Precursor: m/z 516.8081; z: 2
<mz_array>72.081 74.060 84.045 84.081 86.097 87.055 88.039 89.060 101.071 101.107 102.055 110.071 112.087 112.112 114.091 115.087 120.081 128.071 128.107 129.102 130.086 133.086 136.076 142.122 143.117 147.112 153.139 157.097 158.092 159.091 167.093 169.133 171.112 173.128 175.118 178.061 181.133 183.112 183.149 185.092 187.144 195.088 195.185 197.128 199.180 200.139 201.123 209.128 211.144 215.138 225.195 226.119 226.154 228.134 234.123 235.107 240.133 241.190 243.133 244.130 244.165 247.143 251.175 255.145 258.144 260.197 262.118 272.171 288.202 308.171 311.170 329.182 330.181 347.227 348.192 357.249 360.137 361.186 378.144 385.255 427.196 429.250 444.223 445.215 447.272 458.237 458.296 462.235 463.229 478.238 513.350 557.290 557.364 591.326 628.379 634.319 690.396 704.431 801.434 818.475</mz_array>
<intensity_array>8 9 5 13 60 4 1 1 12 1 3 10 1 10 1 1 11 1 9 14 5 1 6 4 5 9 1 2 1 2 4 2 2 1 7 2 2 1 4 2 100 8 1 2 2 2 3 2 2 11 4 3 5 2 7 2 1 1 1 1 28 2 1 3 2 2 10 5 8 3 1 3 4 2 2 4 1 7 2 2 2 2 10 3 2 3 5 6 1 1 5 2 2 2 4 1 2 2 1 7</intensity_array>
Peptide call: TINFVTLPK [99%]
Formula: C49H81N11O13; Monoisotopic mass: 1031.6015 Da; Error: +0.1 ppm; Share of listed intensity explained: 65%; Backbone bonds with an ion: 7 of 8; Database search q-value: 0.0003; Precursor neutral mass: 1031.602 Da; Order taken from the database: T1-I2
Peak labels:
* 72.081 = imm(V)
* 74.060 = a1
* 84.081 = imm(K-17)
* 86.097 = imm(L/I)
* 87.055 = imm(N)
* 101.107 = imm(K)
* 120.081 = imm(F)
* 129.102 = y1-18
* 130.086 = y1-17
* 147.112 = y1
* 173.128 = internal VT-28
* 183.112 = internal VT-18
* 183.149 = internal LP-28
* 187.144 = a2
* 197.128 = b2-18
* 200.139 = internal IN-28
* 201.123 = internal VT
* 211.144 = internal LP
* 215.138 = b2
* 226.154 = y2-18
* 228.134 = internal IN
* 234.123 = internal NF-28
* 244.165 = y2
* 247.143 = internal FV
* 262.118 = internal NF
* 311.170 = b3-18
* 329.182 = b3
* 330.181 = internal FVT-18
* 348.192 = internal FVT
* 357.249 = y3
* 361.186 = internal NFV
* 458.237 = b4-18
* 458.296 = y4
* 462.235 = internal NFVT
* 557.364 = y5
* 704.431 = y6
* 818.475 = y7

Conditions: The specimen is from Saccharomyces cerevisiae. Peptides analysed by nano-LC-MS/MS with HCD on an Orbitrap (Q Exactive). Sample conditions: material: purified Dot1p protein (gel band). The sample was digested using trypsin. Measured on Q Exactive HF.